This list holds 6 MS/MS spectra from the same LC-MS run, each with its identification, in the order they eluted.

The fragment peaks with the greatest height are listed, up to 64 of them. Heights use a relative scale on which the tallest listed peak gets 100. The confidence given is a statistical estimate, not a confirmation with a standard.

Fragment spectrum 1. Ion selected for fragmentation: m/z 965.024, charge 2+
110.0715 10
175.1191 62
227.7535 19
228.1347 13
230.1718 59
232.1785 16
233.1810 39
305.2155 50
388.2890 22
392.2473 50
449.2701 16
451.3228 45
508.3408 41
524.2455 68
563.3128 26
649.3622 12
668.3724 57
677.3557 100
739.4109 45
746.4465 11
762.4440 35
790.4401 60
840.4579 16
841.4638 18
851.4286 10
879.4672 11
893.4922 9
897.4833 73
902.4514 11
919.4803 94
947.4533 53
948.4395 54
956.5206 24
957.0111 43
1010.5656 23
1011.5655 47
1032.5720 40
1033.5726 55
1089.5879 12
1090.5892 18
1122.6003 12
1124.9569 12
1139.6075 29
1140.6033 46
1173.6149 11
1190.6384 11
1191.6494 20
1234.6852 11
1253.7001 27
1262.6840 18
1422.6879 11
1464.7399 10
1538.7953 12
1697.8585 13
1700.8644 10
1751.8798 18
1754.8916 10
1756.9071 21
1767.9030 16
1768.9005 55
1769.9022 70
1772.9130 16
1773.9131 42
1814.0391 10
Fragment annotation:
int NI 228.1347
intact tag 305.2155
b(1) 392.2473
b(2) 449.2701
y(1) 451.3228
y(2) 508.3408
b(3) 563.3128
a(4) 649.3622
y(3) 668.3724
b(4) 677.3557
y(4) 739.4109
a(5) 762.4440
b(5) 790.4401
y(5) 840.4579
y(6)-H2O 879.4672
y(6) 897.4833
b(6)-NH3 902.4514
b(6) 919.4803
y(7) 1010.5656
b(7) 1032.5720
b(8) 1089.5879
y(8) 1139.6075
b(9)-NH3 1173.6149
b(9) 1190.6384
y(9)-H2O 1234.6852
What it could be: {"[+304.2071]-SGNNIELGTAC[+57.0215]GK[+304.2071]": "very strong"}
Mods: a TMTpro tag on the N-terminus, carbamidomethylation on C11 and a TMTpro tag on K13
Elemental formula: C68[13C]14H139N19[15N]4O27S
Cleavages seen: 12 of 12
Protein match: Large ribosomal subunit protein eL30 (RPL30, P62888)
Taxon: Homo sapiens

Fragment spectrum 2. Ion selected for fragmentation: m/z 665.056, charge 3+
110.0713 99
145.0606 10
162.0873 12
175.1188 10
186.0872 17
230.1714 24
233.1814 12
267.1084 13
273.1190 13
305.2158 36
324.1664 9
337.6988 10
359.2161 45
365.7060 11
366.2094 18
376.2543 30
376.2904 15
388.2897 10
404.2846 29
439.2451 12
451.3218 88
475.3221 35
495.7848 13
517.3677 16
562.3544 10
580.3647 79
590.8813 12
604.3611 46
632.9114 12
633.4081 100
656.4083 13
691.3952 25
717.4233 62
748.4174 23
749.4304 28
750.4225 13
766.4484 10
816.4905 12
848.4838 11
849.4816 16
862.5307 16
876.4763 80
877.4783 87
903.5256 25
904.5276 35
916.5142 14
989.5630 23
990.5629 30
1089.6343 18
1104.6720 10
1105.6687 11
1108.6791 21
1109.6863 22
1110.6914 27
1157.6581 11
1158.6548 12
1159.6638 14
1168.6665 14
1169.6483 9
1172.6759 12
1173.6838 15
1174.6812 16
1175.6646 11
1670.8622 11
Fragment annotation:
imm(H) 110.0713
int SG 145.0606
int GQ 186.0872
int HE 267.1084
int SGQ 273.1190
intact tag 305.2158
int SVH 324.1664
y(3)++ 359.2161
b(1) 376.2543
y(1) 451.3218
b(2) 475.3221
y(2)-H2O 562.3544
y(2) 580.3647
b(3) 604.3611
b(4) 691.3952
y(3) 717.4233
b(5) 748.4174
y(4) 816.4905
a(6) 848.4838
a(6) isotope 849.4816
b(6) 876.4763
b(6) isotope 877.4783
y(5) 903.5256
y(5) isotope 904.5276
b(7) 989.5630
b(7) isotope 990.5629
b(9)-H2O 1157.6581
b(9)-H2O isotope 1158.6548
b(9)-H2O 2nd isotope 1159.6638
b(9) 1175.6646
What it could be: {"[+304.2071]-AVESGQLVSVHEK[+304.2071] with an M+2 precursor": "very strong"}
Mods: a TMTpro tag on the N-terminus and a TMTpro tag on K13
Elemental formula: C75[13C]14H149N19[15N]4O27
Cleavages seen: 12 of 12
Protein match: rRNA-processing protein UTP23 homolog (UTP23, Q9BRU9)
Taxon: Homo sapiens

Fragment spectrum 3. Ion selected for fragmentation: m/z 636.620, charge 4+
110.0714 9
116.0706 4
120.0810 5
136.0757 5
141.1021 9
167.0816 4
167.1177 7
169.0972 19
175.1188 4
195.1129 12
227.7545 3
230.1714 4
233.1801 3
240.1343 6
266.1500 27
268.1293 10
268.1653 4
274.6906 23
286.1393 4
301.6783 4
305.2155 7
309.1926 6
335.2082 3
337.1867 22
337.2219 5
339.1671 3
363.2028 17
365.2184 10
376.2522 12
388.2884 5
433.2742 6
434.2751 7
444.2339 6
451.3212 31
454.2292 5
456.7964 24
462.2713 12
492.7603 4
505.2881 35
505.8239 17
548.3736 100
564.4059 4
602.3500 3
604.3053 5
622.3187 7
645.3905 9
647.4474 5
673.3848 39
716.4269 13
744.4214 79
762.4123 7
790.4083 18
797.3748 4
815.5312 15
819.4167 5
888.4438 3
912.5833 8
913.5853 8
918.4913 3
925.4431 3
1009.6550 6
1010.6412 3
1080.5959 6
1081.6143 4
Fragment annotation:
int PA-CO 141.1021
int PP-CO 167.1177
int PA 169.0972
int PP 195.1129
int PAA 240.1343
int APP 266.1500
int PST-H2O 268.1293
int PAV 268.1653
y(2)++ 274.6906
int PST 286.1393
intact tag 305.2155
int PAAP 337.1867
int PAPP 363.2028
int PPAV 365.2184
b(1) 376.2522
y(1) 451.3212
int PSTPA 454.2292
y(6)++ 456.7964
int PPPAV 462.2713
y(2) 548.3736
b(3) 602.3500
a(4) 645.3905
y(3) 647.4474
b(4) 673.3848
a(5) 716.4269
b(5) 744.4214
y(5) 815.5312
y(6) 912.5833
y(6) isotope 913.5853
b(9) 1080.5959
What it could be: {"[+304.2071]-AEPAAPPAAPSTPAPPPAVPK[+304.2071] with an M+1 precursor": "very strong"}
Mods: a TMTpro tag on the N-terminus and a TMTpro tag on K21
Elemental formula: C105[13C]14H190N24[15N]4O32
Cleavages seen: 10 of 20
Protein match: Protein PRRC2A (PRRC2A, P48634)
Taxon: Homo sapiens

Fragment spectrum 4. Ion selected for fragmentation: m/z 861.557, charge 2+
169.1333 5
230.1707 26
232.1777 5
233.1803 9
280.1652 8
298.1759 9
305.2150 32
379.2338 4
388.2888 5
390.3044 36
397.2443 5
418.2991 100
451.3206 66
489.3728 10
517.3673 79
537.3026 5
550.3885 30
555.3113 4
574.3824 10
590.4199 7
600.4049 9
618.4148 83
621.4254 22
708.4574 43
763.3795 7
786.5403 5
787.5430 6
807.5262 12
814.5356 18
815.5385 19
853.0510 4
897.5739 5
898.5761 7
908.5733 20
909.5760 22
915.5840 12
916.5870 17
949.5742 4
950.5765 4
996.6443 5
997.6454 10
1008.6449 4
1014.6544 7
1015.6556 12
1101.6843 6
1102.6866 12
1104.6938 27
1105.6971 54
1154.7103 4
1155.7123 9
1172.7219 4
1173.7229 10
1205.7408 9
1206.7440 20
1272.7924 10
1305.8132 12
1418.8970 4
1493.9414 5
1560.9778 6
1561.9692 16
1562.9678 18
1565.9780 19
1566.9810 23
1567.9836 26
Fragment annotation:
int VTP-H2O 280.1652
int VTP 298.1759
intact tag 305.2150
a(1) 390.3044
int VTPV 397.2443
b(1) 418.2991
y(1) 451.3206
a(2) 489.3728
b(2) 517.3673
y(2) 550.3885
int PVTVSA 555.3113
a(3) 590.4199
b(3)-H2O 600.4049
b(3) 618.4148
y(3) 621.4254
y(4) 708.4574
a(5) 786.5403
y(5) 807.5262
b(5) 814.5356
b(5) isotope 815.5385
b(6)-H2O 897.5739
y(6) 908.5733
y(6) isotope 909.5760
b(6) 915.5840
b(7)-H2O 996.6443
b(7) 1014.6544
b(8) 1101.6843
y(8) 1104.6938
b(9)-H2O 1154.7103
b(9) 1172.7219
y(9) 1205.7408
What it could be: {"[+304.2071]-LVTPVTVSAVK[+304.2071]": "very strong"}
Mods: a TMTpro tag on the N-terminus and a TMTpro tag on K11
Elemental formula: C67[13C]14H142N14[15N]4O21
Cleavages seen: 9 of 10
Protein match: Host cell factor 1 (HCFC1, P51610)
Taxon: Homo sapiens

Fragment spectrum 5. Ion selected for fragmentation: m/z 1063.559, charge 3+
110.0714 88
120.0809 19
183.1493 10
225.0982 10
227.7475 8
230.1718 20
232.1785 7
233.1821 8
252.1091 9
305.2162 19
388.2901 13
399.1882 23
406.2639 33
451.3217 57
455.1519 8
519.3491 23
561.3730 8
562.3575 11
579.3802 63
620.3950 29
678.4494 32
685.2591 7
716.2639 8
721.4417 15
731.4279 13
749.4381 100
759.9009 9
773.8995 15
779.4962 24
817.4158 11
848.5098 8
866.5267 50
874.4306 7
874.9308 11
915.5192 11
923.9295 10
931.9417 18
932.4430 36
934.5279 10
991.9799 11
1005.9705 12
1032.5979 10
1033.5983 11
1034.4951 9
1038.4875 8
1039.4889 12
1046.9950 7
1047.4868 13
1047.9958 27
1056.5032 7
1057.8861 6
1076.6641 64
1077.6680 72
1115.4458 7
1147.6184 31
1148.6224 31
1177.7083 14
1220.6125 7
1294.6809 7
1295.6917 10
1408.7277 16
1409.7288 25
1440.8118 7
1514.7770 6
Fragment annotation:
imm(H) 110.0714
imm(F) 120.0809
int HS 225.0982
int NH 252.1091
intact tag 305.2162
int PSVD 399.1882
b(1) 406.2639
y(1) 451.3217
int HSDD 455.1519
b(2) 519.3491
y(2)-H2O 561.3730
y(2)-NH3 562.3575
y(2) 579.3802
b(3) 620.3950
y(3) 678.4494
a(4) 721.4417
b(4)-H2O 731.4279
b(4) 749.4381
y(4) 779.4962
y(5)-H2O 848.5098
y(5) 866.5267
b(13)++ 874.4306
b(13)++ isotope 874.9308
b(6)-H2O 915.5192
b(14)++ 931.9417
b(14)++ isotope 932.4430
b(7) 1032.5979
b(7) isotope 1033.5983
b(16)-H2O++ 1046.9950
b(16)-NH3++ 1047.4868
b(16)-NH3++ isotope 1047.9958
y(7) 1076.6641
y(7) isotope 1077.6680
b(8) 1147.6184
b(8) isotope 1148.6224
y(8) 1177.7083
b(9) 1294.6809
b(9) isotope 1295.6917
b(10) 1408.7277
b(10) isotope 1409.7288
What it could be: {"[+304.2071]-TLTEPSVDFNHSDDFTPISTVQK[+304.2071] with an M+2 precursor": "strong", "[+304.2071]-TLTEPSVDFN[+0.9840]HSDDFTPISTVQK[+304.2071] with an M+1 precursor": "very weak"}
Deamidation and a 13C precursor both add about 1 Da.
Mods: a TMTpro tag on the N-terminus and a TMTpro tag on K23
Elemental formula: C129[13C]14H222N30[15N]4O47
Cleavages seen: 17 of 22
Protein match: Rapamycin-insensitive companion of mTOR (RICTOR, Q6R327)
Taxon: Homo sapiens

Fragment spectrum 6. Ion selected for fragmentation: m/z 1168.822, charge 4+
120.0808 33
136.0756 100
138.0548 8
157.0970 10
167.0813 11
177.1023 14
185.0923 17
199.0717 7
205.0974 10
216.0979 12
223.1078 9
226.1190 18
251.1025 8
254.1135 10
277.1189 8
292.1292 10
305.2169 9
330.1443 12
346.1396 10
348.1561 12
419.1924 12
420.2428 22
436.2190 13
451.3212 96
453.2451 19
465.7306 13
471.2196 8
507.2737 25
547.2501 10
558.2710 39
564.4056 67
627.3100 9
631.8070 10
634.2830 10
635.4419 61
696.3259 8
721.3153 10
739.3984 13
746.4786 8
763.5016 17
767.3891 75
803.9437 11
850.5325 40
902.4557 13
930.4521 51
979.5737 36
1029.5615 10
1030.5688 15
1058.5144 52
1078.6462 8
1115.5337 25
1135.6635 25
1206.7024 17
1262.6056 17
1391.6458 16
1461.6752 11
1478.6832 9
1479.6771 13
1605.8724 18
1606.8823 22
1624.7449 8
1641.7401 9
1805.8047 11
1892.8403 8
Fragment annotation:
imm(F) 120.0808
imm(Y) 136.0756
int GV 157.0970
int SP-H2O 167.0813
int GF-CO 177.1023
int SP 185.0923
int GF 205.0974
int QS 216.0979
int SY-CO 223.1078
int PGA 226.1190
int SY 251.1025
int FE 277.1189
int YQ 292.1292
intact tag 305.2169
int SPY-H2O 330.1443
int SPY 348.1561
int PSYA 419.1924
b(1) 420.2428
y(1) 451.3212
int PGALN 453.2451
int PSSQA 471.2196
b(2) 507.2737
int PSYAQ 547.2501
y(2) 564.4056
int PSYAQS 634.2830
y(3) 635.4419
a(4) 739.3984
y(4)-NH3 746.4786
y(4) 763.5016
b(4) 767.3891
y(5) 850.5325
a(5) 902.4557
b(5) 930.4521
y(6) 979.5737
y(18)++ 1029.5615
b(6) 1058.5144
y(7) 1078.6462
b(7) 1115.5337
y(8) 1135.6635
y(9) 1206.7024
b(8) 1262.6056
b(9) 1391.6458
b(10) 1478.6832
b(10) isotope 1479.6771
y(13) 1605.8724
y(13) isotope 1606.8823
b(11) 1641.7401
What it could be: {"[+304.2071]-DSPYYQGFESYYSPSYAQSSPGALNPSSQAGVESQALK[+304.2071] with an M+3 precursor": "strong"}
Mods: a TMTpro tag on the N-terminus and a TMTpro tag on K38
Elemental formula: C196[13C]14H308N46[15N]4O70
Cleavages seen: 21 of 37
Protein match: Zinc finger protein 609 (ZNF609, O15014)
Taxon: Homo sapiens

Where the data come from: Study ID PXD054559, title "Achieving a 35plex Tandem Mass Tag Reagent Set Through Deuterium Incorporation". The sample comes from Homo sapiens. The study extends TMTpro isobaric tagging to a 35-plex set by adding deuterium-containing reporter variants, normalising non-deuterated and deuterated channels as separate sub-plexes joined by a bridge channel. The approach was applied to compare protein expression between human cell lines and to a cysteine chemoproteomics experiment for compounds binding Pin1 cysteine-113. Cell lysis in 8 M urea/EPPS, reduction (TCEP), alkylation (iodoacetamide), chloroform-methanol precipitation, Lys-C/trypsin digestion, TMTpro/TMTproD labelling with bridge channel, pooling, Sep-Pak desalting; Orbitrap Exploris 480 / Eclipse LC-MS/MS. Sample details: material: cells. Cleavage enzyme: trypsin. Dissociation method: HCD.